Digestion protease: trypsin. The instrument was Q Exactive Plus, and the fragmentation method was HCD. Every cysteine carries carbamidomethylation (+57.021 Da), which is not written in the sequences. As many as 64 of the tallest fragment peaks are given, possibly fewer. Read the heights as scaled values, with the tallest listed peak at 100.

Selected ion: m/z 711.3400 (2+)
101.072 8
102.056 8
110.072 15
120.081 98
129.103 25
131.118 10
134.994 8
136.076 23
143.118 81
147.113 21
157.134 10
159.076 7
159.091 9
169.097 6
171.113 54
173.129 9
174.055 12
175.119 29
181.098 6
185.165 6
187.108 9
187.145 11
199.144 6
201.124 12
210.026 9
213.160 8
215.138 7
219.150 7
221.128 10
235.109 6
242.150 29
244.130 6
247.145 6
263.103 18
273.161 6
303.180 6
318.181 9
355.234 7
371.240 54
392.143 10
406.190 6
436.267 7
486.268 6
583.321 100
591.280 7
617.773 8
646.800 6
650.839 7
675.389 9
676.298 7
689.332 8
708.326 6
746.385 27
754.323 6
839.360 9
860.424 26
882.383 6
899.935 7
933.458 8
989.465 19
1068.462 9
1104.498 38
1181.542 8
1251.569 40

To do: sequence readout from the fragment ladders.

Precursor record: m/z 711.3400 | charge 2+ | neutral mass 1420.665 Da.

y ladder as read from the C-terminus, with water plus a proton (19.018) as the base:
y1 175.119: +156.101 = R
y3 371.240: +196.121 = a gap that could be P + V
y4 486.268: +115.028 = D
y5 583.321: +97.053 = P
y6 746.385: +163.064 = Y
y7 860.424: +114.039 = N
y8 989.465: +129.041 = E
y9 1104.498: +115.033 = D
y10 1251.569: +147.071 = F
Between the last y ion and the whole peptide (MH+): 170.10 = a gap that could be A + V, or G + L/I

The b ions, taken from the N-terminus, build up from a proton (1.007):
b2 171.113: +170.106 = a gap that could be A + V, or G + L/I
b3 318.181: +147.068 = F
b? 676.298: +358.117 = an unread stretch
b? 839.360: +163.062 = Y

Putting the steps together: (170.106 Da)FDENYPD(196.121 Da)R. This is not a full sequence.

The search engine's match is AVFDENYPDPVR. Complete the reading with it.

170.106: AV, 170.106 by calculation
196.121: PV, 196.121 by calculation
Peptide mass: 1420.662 Da (calculated).

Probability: 99%
Peaks accounted for: immonium E (102.056), immonium F (120.081), immonium Y (136.076), a2 (143.118), b2 (171.113), y1 (175.119), internal-VF-CO (219.150), internal-FD-CO (235.109), internal-VF (247.145), internal-FD (263.103), b3 (318.181), y3 (371.240), internal-FDE (392.143), y4 (486.268), y5 (583.321), y10-NH3(2+) (617.773), b6 (676.298), y6 (746.385), b7 (839.360), y7 (860.424), y8 (989.465), y9 (1104.498), y10 (1251.569)